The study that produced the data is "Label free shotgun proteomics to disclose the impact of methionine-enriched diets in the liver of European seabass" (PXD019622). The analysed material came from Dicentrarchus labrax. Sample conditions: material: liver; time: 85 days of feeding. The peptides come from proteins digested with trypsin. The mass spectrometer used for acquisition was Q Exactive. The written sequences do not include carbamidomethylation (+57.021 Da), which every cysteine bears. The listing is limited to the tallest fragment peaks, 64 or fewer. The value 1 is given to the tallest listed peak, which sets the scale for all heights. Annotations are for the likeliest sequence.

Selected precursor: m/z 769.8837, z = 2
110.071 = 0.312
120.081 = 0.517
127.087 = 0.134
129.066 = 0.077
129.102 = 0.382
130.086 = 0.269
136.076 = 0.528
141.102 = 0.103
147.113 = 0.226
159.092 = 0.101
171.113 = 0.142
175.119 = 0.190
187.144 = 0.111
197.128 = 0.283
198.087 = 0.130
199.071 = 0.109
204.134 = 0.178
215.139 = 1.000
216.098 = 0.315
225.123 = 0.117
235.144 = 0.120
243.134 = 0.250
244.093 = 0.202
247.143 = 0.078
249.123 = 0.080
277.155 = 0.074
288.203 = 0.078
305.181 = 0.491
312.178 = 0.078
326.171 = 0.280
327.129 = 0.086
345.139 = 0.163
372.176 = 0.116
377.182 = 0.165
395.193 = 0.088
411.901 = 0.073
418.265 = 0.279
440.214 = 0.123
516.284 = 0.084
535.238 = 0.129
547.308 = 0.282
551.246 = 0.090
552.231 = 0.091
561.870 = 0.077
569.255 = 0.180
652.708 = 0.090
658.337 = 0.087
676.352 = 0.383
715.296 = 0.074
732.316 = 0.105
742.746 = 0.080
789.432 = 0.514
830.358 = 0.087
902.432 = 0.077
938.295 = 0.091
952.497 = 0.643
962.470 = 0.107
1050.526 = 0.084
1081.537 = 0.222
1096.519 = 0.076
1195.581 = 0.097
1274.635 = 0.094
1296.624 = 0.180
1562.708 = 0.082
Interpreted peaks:
147.113: y1
204.134: y2
305.181: y3
418.265: y4
547.308: y5
676.352: y6
789.432: y7
952.497: y8
1081.537: y9
1195.581: y10
1296.624: y11
243.134: b2
129.102: y1-18
130.086: y1-17
658.337: y6-18
225.123: b2-18
326.171: b3-18
440.214: b4-18
569.255: b5-18
732.316: b6-18
215.139: a2
198.087: internal TN-18
216.098: internal TN
244.093: internal NE
277.155: internal YL
327.129: internal TNE-18
345.139: internal TNE
372.176: internal LEE
535.238: internal EYLE
136.076: Y immonium
Rank 1: ELTNEYLEELTGK
Match confidence: secure
Formula: C67H107N15O26; Calculated mass: 1537.7512 Da; Bond coverage: 11 of 12; Protein match: RNA helicase (dhx58, A0A8C4NUI7); Location: 493-505